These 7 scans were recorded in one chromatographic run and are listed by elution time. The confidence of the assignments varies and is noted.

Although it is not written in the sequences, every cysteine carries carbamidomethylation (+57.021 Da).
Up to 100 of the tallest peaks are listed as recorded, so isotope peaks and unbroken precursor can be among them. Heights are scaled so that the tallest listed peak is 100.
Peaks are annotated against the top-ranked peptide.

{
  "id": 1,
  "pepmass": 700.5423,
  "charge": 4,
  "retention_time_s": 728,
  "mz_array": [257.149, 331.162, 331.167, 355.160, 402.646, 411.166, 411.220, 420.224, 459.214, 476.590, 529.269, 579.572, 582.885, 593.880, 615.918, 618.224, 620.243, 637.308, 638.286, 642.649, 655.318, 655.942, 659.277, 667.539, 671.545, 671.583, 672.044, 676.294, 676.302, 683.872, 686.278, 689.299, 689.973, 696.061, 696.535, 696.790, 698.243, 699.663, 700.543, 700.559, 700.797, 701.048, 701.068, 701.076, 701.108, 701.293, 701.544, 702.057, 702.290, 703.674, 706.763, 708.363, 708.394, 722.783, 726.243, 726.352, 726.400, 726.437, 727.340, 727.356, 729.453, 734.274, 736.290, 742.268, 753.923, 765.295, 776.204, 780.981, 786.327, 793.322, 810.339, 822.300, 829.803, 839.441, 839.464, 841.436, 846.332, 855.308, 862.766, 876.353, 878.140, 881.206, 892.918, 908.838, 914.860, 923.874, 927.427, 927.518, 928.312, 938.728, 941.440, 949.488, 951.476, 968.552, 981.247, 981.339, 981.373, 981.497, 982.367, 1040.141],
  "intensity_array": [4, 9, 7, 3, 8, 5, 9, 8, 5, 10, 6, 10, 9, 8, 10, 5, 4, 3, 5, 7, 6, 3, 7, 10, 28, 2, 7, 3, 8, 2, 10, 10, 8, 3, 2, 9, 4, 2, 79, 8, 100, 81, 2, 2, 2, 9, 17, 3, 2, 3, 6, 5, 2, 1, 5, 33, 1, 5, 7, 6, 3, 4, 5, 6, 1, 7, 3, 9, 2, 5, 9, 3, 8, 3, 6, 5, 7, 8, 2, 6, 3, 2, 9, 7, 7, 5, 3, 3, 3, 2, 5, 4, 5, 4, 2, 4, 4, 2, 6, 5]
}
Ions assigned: 655.318 (y5), 726.352 (y6 +A), 839.441 (y7 +I), 420.224 (y7^2), 689.299 (y18^3), 780.981 (y20^3 +CD), 331.162 (b3 +KSD), 459.214 (b5 +GA), 734.274 (b7 +CD), 829.803 (b15^2), 637.308 (y5-H2O), 638.286 (y5-NH3), 355.160 (y6-NH3^2), 411.220 (y7-H2O^2), 949.488 (y8-H2O), 892.918 (y16-NH3^2), 941.440 (y17-NH3^2), 659.277 (b13-H3PO4^2), 700.543 (p^4), 700.797 (p^4+i), 701.048 (p^4+2i)
Hits:
- KSDGACDS(ph)PSSDKENSSQIAQDHQK (70%)
- KSDGACDSPS(ph)SDKENSSQIAQDHQK (10%)
- KSDGACDSPSS(ph)DKENSSQIAQDHQK (5%)
Protein match: Tyrosine-protein kinase BAZ1B (BAZ1B, Q9UIG0); Protein positions: 151-175

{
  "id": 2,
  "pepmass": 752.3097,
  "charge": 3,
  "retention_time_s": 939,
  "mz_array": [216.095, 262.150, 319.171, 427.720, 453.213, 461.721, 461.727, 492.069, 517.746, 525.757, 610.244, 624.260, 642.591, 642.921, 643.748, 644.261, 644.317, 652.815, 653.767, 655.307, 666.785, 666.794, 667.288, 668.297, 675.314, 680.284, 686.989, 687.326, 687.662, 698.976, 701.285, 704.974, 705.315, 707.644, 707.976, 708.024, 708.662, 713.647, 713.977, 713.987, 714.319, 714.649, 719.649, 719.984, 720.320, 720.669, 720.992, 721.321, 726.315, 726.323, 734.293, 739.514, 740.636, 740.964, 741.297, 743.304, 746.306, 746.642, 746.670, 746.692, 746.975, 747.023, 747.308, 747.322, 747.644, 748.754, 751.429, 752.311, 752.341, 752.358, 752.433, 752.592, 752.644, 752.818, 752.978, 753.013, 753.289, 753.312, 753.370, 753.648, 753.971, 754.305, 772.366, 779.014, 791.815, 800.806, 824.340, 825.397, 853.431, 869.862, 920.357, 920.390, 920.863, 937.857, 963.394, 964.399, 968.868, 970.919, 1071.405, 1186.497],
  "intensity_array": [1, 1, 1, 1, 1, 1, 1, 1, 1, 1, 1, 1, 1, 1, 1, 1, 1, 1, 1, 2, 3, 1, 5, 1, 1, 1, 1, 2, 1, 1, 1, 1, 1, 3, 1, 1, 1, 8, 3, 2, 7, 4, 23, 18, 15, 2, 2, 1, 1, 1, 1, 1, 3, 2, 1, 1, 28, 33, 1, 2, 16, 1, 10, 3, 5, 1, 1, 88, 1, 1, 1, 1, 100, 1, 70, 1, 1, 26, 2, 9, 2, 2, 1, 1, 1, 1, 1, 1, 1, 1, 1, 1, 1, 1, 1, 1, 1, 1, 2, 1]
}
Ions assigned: 262.150 (y2 +SR), 319.171 (y3 +G), 853.431 (y8), 666.785 (y12^2), 800.806 (y14^2 +TS(ph)), 963.394 (y17^2 +STH), 642.591 (y17^3), 680.284 (y18^3 +L), 655.307 (b6), 968.868 (b17^2), 461.727 (y9-H3PO4^2), 525.757 (y10-H3PO4^2), 791.815 (y14-H2O^2), 970.919 (y18-H3PO4^2), 461.721 (b9-H3PO4^2), 701.285 (b13-H3PO4^2), 719.649 (p-H3PO4^3), 746.306 (p-H2O^3), 752.311 (p^3), 642.921 (y17^3+i), 719.984 (p-H3PO4^3+i), 720.320 (p-H3PO4^3+2i), 746.642 (p-H2O^3+i), 746.975 (p-H2O^3+2i), 747.308 (p-H2O^3+3i)
Hits:
- ESLSTHTS(ph)PSQS(ph)PNSVHGSR (90%)
- ESLSTHT(ph)SPSQS(ph)PNSVHGSR (5%)
Calculated mass: 2253.9053 Da; Protein match: Rabenosyn-5 (RBSN, Q9H1K0); Protein positions: 208-227

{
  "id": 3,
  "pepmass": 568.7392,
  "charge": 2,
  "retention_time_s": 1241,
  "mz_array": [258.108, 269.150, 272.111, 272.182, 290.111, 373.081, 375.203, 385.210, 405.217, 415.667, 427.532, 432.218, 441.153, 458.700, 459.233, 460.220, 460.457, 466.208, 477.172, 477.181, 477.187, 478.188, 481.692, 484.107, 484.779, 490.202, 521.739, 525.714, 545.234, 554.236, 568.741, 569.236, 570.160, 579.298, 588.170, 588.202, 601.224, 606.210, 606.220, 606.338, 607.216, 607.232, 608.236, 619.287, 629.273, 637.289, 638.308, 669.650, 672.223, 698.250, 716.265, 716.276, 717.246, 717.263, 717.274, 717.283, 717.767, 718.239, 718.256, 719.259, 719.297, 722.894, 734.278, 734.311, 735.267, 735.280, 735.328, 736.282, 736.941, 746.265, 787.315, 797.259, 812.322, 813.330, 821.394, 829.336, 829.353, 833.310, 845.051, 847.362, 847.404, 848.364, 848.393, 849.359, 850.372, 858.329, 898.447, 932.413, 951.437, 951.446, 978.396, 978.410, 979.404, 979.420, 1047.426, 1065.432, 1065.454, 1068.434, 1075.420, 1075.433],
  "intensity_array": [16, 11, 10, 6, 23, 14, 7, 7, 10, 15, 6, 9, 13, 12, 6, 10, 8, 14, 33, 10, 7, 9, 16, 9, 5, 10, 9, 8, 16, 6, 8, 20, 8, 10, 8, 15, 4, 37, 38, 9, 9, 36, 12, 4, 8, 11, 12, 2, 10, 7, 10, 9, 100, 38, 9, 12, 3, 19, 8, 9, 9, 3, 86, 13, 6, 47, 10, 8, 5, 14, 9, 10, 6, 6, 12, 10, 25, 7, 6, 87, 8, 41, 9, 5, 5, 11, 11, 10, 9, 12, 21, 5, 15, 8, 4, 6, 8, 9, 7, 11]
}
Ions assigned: 477.172 (y3 +Y(ph)SK), 606.220 (y4 +E), 734.278 (y5 +Q), 847.362 (y6 +L), 978.396 (y7 +M), 1065.432 (y8 +S), 588.202 (y4-H2O), 716.265 (y5-H2O), 717.246 (y5-NH3), 829.353 (y6-H2O), 415.667 (y6-NH3^2), 1047.426 (y8-H2O), 272.111 (b3-H2O), 568.741 (p^2), 460.220 (int SMLQ), 588.170 (int QEY(ph)S), 735.280 (y5+i), 736.282 (y5+2i), 848.364 (y6+i), 979.404 (y7+i)
Hits:
- ASMLQEY(ph)SK (99%)
Calculated mass: 1135.4621 Da; Protein match: Zinc finger protein 281 (ZNF281, Q9Y2X9); Protein positions: 662-670

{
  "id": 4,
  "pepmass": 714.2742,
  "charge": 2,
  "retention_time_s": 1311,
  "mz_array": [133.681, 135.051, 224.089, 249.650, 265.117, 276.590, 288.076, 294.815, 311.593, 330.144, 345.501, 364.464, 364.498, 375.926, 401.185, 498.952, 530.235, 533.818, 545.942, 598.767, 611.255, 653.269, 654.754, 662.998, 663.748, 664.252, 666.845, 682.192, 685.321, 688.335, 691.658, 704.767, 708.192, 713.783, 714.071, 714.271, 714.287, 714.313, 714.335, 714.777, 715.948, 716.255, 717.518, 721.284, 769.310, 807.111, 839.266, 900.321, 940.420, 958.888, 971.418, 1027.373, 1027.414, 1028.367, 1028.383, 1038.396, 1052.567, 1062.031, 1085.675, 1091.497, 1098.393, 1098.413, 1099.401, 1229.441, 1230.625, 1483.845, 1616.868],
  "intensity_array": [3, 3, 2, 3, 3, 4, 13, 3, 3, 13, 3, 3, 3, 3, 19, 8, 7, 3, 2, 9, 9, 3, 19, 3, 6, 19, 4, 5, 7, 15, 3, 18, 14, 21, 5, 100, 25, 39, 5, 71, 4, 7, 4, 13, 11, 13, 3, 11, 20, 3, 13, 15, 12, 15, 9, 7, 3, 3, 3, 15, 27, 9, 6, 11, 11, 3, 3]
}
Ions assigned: 1027.373 (y7), 1098.393 (y8 +A), 1229.441 (y9 +M), 663.748 (y10^2 +P), 330.144 (b3 +TPM), 401.185 (b4 +A), 530.235 (b5 +E), 1038.396 (b9), 654.754 (y10-H2O^2), 714.271 (p^2), 721.284 (int PMAEEY), 1028.383 (y7+i), 1099.401 (y8+i)
Hits:
- TPMAEEYSEY(ph)K (80%)
- TPMAEEY(ph)SEYK (20%)
Protein match: Protein FAM13A (FAM13A, O94988); Protein positions: 990-1000

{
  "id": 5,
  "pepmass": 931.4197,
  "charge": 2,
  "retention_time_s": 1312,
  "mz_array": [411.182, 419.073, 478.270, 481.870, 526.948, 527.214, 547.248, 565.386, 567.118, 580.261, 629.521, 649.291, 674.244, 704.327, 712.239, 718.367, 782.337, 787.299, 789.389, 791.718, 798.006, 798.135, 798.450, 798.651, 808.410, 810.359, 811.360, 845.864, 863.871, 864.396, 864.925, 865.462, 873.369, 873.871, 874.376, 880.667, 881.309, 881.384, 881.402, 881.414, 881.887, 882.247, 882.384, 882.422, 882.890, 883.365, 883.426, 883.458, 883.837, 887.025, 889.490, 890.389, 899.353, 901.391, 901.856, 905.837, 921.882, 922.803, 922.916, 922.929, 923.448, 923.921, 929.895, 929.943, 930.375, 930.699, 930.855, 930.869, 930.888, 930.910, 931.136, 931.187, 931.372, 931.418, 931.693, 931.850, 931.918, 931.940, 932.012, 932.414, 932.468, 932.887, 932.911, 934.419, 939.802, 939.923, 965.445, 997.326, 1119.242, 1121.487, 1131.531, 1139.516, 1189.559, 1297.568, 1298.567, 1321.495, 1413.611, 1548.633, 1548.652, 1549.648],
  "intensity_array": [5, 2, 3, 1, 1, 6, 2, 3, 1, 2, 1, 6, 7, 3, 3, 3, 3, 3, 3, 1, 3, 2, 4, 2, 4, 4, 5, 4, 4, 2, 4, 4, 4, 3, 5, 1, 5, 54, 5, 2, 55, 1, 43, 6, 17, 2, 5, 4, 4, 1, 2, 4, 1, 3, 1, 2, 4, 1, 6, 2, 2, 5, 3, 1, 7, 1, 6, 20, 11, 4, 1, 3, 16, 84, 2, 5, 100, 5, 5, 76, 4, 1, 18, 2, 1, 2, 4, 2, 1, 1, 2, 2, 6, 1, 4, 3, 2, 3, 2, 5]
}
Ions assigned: 810.359 (y7), 1548.633 (y13), 965.445 (b8), 1139.516 (b10 +SS), 1121.487 (b10-H2O), 882.422 (p-H3PO4^2), 922.916 (p-NH3^2), 931.418 (p^2), 931.918 (p^2+i), 932.414 (p^2+2i), 932.911 (p^2+3i), 1549.648 (y13+i)
Hits:
- SLLENQS(ph)LSSSCESLK (60%)
- SLLENQSLS(ph)SSCESLK (20%)

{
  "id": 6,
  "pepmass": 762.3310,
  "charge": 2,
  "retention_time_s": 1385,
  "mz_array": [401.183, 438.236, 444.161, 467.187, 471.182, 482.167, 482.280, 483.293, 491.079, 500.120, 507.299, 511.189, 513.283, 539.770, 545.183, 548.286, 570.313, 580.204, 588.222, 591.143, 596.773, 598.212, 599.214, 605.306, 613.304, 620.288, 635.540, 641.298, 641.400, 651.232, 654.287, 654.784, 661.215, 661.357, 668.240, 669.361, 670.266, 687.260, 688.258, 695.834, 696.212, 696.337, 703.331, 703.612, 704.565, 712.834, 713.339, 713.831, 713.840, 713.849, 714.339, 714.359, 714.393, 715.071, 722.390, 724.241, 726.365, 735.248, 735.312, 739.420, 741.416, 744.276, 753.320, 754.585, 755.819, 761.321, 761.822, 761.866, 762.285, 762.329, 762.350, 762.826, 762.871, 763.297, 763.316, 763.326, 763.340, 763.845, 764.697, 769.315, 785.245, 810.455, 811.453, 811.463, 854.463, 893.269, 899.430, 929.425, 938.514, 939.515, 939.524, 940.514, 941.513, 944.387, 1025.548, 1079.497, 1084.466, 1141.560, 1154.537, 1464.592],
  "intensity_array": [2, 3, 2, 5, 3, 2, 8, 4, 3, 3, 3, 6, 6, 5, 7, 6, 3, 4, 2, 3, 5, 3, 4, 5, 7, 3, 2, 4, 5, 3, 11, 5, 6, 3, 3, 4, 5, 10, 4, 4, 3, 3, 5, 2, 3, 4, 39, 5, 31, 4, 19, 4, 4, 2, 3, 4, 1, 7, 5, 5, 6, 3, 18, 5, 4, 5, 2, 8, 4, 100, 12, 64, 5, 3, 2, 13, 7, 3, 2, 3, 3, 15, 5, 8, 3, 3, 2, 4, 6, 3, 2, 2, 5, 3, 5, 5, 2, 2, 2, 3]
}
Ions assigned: 482.280 (y4), 739.420 (y7 +GLS), 810.455 (y8 +A), 938.514 (y10 +GA), 1025.548 (y11 +S), 513.283 (y11^2), 596.773 (y12^2 +S(ph)), 654.287 (y13^2 +D), 785.245 (b8), 722.390 (y7-NH3), 605.306 (y13-H3PO4^2), 545.183 (b6-H3PO4), 687.260 (b8-H3PO4), 744.276 (b9-H3PO4), 944.387 (b11-H3PO4), 713.339 (p-H3PO4^2), 753.320 (p-H2O^2), 762.329 (p^2), 654.784 (y13^2+i), 688.258 (b8-H3PO4+i), 713.840 (p-H3PO4^2+i), 714.339 (p-H3PO4^2+2i), 762.826 (p^2+i), 811.453 (y8+i), 811.463 (y8+i), 939.515 (y10+i), 939.524 (y10+i), 940.514 (y10+2i)
Hits:
- SEDS(ph)SGAAGLSGLHR (98%)
Calculated mass: 1522.6413 Da; Protein match: Protein polybromo-1 (PBRM1, Q86U86); Protein positions: 931-945

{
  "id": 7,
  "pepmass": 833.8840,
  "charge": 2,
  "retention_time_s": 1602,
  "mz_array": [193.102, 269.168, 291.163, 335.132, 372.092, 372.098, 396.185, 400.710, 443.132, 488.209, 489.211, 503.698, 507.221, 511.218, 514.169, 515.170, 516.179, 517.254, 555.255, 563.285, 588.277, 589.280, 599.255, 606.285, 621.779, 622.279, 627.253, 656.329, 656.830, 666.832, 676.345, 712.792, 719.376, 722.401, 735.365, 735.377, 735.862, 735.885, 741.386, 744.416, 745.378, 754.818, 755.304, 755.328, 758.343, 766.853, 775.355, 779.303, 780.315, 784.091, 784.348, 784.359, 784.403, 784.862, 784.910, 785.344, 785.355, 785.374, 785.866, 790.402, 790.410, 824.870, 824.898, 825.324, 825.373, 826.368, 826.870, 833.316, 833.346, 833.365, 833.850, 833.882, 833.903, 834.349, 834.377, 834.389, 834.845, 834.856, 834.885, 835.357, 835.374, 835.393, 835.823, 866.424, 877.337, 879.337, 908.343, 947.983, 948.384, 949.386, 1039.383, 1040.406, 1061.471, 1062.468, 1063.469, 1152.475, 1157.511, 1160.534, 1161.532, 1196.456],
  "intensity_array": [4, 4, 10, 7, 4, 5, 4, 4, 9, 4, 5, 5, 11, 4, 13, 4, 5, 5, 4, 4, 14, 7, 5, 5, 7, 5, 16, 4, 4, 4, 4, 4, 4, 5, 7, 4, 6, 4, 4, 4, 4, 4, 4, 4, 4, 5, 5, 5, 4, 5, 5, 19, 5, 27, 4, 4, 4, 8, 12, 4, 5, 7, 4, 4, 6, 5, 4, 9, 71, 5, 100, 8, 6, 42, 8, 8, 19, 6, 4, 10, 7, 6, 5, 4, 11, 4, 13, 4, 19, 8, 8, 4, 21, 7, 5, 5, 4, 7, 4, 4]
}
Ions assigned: 291.163 (y3 +SGK), 877.337 (y8), 948.384 (y9 +A), 1061.471 (y10 +L), 1160.534 (y11 +V), 335.132 (b3 +GYN), 507.221 (b5 +AT), 606.285 (b6 +V), 719.376 (b7 +L), 790.410 (b8 +A), 489.211 (b5-H2O), 588.277 (b6-H2O), 824.870 (p-H2O^2), 833.882 (p^2), 372.098 (int AY(ph)G), 589.280 (b6-H2O+i), 825.373 (p-H2O^2+i), 834.377 (p^2+i), 949.386 (y9+i), 1062.468 (y10+i), 1063.469 (y10+2i), 1161.532 (y11+i)
Hits:
- GYNATVLAY(ph)GQTGSGK (90%)
Calculated mass: 1665.7400 Da

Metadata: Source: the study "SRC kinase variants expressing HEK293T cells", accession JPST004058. The sample under study is from Homo sapiens. Experimental condition: strain: HEK293T; material: cell lysate; extract: TiO2 phosphopeptide enrichment. Enzyme used for proteolysis: trypsin.